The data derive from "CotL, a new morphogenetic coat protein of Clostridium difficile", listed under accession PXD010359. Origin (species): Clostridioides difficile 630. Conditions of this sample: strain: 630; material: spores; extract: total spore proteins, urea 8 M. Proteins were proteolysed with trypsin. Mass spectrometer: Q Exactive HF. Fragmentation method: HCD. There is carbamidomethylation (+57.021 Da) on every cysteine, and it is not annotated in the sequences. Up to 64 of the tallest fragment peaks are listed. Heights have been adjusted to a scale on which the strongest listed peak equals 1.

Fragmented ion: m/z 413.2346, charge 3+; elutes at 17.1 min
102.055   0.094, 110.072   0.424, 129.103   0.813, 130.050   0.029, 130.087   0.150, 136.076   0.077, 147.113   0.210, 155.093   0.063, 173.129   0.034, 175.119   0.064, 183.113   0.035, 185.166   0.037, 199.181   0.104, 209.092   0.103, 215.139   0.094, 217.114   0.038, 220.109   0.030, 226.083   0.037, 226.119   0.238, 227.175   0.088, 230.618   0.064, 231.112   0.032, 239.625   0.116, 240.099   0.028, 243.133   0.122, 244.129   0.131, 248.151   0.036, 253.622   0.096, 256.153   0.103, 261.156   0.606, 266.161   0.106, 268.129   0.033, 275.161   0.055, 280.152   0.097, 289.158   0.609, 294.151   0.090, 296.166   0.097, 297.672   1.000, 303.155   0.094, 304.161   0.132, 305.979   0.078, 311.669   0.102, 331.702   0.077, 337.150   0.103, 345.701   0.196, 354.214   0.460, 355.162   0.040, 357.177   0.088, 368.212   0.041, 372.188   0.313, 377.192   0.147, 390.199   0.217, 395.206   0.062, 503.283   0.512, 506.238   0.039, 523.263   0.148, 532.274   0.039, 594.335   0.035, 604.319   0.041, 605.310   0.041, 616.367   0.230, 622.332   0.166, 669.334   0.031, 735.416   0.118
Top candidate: HKEQVIIENK
Chance of being right: 99%
Formula: C54H92N16O17
Precursor mass error: -0.5 ppm
Backbone bonds with an ion: 8 of 9
Observed mass: 1236.682 Da
Order not fixed by the main ion series: H1-K2
Matched peaks: 102.055 [imm. E], 110.072 [imm. H], 129.103 [y1-H2O], 130.087 [y1-NH3], 147.113 [y1], 199.181 [internal-II-CO], 215.139 [internal-IE-CO], 227.175 [internal-II], 243.133 [internal-IE], 244.129 [y2-NH3], 248.151 [b2-H2O], 253.622 [b4-NH3^2+], 261.156 [y2], 266.161 [b2], 303.155 [b5-NH3^2+], 311.669 [b5^2+], 357.177 [internal-EQV], 368.212 [b6^2+], 372.188 [y3-H2O], 377.192 [b3-H2O], 390.199 [y3], 395.206 [b3], 503.283 [y4], 506.238 [b4-NH3], 523.263 [b4], 594.335 [a5], 604.319 [b5-H2O], 605.310 [b5-NH3], 616.367 [y5], 622.332 [b5], 735.416 [b6]